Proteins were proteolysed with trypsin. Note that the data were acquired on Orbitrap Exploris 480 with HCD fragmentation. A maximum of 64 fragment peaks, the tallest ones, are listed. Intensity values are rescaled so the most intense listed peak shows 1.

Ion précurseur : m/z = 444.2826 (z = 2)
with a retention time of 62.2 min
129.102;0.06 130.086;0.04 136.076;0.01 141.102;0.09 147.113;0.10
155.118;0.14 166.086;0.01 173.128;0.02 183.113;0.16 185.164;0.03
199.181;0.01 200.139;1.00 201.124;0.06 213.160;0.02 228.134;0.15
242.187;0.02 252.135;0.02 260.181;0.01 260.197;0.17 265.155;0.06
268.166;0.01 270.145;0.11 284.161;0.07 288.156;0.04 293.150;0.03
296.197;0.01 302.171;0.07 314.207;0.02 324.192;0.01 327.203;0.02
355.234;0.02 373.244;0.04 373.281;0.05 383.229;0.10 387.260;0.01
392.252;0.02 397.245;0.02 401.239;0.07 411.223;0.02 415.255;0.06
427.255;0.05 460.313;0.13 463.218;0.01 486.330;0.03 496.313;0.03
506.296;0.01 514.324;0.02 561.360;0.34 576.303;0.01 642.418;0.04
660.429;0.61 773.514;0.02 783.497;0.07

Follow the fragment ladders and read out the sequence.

The precursor appears at m/z 444.2826 with charge 2+; its neutral mass is 886.551 Da.

The y series goes from the C-terminus, and its starting value is water plus a proton (19.018):
y1 147.113: +128.095 = K
y2 260.197: +113.084 = L/I
y3 373.281: +113.084 = L/I
y4 460.313: +87.032 = S
y5 561.360: +101.047 = T
y6 660.429: +99.069 = V
y7 773.514: +113.085 = L/I
MH+ minus the last y ion: 114.04 = N

In the b series, reading runs from the N-terminus and begins at a proton (1.007):
b2 228.134: +227.127 = possibly A + R, or L/I + N, or Q + V (order not shown)
b3 327.203: +99.069 = V

The match is the peptide NIVTSLLK. Its calculated mass is 886.549 Da. Caveat: nothing in these steps tells L from I.

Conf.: 99%
Annotation: y1 = 147.11 | y2 = 260.20 | y3 = 373.28 | y4 = 460.31 | y5 = 561.36 | y6 = 660.43 | y7 = 773.51 | y7++ = 387.26 | b2 = 228.13 | b3 = 327.20 | y1-H2O = 129.10 | y1-NH3 = 130.09 | y2-H2O = 242.19 | y6-H2O = 642.42 | b4-NH3 = 411.22 | a2 = 200.14 | int VT-CO = 173.13 | int VT-H2O = 183.11 | int IV-CO = 185.16 | int VT = 201.12 | int IV = 213.16 | int VTS-H2O = 270.15 | int TSL-H2O = 284.16 | int VTS = 288.16 | int IVT-H2O = 296.20 | int TSL = 302.17 | int IVT = 314.21 | int IVTS = 401.24 | int TSLL = 415.26